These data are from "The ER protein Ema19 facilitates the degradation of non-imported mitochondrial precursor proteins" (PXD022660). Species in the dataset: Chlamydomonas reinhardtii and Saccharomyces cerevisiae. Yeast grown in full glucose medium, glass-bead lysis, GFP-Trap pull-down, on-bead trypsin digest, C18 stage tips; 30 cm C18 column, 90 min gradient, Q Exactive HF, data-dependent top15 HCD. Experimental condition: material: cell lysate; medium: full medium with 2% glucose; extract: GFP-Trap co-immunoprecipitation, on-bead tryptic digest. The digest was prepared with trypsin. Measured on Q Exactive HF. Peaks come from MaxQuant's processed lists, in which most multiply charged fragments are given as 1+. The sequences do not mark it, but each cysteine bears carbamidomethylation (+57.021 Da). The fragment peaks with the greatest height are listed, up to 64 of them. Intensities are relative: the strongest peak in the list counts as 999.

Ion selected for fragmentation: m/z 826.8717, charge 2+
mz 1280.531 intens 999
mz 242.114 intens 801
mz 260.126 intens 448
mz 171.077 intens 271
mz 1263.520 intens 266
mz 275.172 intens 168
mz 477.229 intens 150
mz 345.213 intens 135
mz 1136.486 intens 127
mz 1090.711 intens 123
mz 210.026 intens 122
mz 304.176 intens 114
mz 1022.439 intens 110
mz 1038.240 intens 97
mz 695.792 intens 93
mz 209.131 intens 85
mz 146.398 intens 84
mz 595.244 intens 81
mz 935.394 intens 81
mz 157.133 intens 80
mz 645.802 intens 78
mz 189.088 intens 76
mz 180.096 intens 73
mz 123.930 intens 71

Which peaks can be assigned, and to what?
  1280.53 y12
  242.11 b3-H2O
  260.13 b3
  171.08 b2-H2O
  1263.52 b13
  275.17 y2
  477.23 y4
  1136.49 y10
  1022.44 y9
  935.39 y8
  189.09 b2

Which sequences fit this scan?
TSAIGSNSENNTSDQK
Assignment confidence: secure, 99%
Runners-up: none found

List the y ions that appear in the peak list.
y2, y4, y8, y9, y10 and y12.

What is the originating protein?
Ubiquitin-like-specific protease 1 (ULP1, Q02724, Saccharomyces cerevisiae), residues 215 to 230.

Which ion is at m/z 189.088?
The annotation at m/z 189.088 is b2, which stands for the first 2 residues (TS), charge 1+.